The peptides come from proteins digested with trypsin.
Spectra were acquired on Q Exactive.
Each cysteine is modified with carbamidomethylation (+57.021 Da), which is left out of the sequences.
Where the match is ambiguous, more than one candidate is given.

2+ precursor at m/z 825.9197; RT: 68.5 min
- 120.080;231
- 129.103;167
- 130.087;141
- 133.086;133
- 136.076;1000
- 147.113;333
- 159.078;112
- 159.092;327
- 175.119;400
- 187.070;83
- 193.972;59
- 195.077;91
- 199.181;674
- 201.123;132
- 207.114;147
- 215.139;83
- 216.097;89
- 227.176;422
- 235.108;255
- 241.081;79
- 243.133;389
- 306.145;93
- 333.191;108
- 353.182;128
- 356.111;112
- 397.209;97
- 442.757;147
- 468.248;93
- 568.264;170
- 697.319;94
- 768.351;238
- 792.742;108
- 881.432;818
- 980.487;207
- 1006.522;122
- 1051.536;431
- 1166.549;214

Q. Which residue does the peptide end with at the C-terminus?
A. R (arginine).

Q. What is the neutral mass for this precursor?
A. 1649.825 Da, obtained as 2 × (m/z − 1.00728).

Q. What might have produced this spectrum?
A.
1) LLEEDAVLAEYTER [99%]

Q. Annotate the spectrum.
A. [(175.119, "y1"), (568.264, "y4"), (697.319, "y5"), (768.351, "y6"), (881.432, "y7"), (980.487, "y8"), (1051.536, "y9"), (1166.549, "y10"), (227.176, "b2"), (199.181, "a2"), (187.070, "int DA"), (215.139, "int LE-CO"), (243.133, "int LE"), (136.076, "immonium Y")]

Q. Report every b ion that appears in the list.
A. b2.

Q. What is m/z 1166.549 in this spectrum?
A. Peak m/z 1166.549 -> y10: the last 10 residues (DAVLAEYTER), charge 1+.